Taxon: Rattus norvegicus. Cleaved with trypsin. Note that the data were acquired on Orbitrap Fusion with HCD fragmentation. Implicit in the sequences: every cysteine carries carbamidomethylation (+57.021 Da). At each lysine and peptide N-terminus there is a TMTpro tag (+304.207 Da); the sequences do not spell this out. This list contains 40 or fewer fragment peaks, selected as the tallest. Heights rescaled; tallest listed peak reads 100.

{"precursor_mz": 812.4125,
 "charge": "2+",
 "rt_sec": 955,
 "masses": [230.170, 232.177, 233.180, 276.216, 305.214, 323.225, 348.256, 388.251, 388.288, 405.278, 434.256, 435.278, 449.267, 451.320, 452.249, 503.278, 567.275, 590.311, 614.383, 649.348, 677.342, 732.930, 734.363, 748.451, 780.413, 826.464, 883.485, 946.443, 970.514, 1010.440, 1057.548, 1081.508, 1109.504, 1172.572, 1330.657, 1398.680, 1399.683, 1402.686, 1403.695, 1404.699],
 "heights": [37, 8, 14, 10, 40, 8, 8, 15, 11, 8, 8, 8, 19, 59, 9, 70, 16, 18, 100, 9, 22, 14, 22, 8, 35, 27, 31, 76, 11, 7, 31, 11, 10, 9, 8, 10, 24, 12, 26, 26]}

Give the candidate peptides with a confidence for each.
#1 M[+15.9949]DSSGPDYK, almost certain

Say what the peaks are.
  305.214 tag ion
  451.320 y1
  452.249 b1
  503.278 b2-CH4SO
  567.275 b2
  590.311 b3-CH4SO
  614.383 y2
  677.342 b4-CH4SO
  734.363 b5-CH4SO
  780.413 precursor-CH4SO 2+
  826.464 y4
  883.485 y5
  946.443 b7-CH4SO
  970.514 y6
  1010.440 b7
  1057.548 y7
  1109.504 b8-CH4SO
  1172.572 y8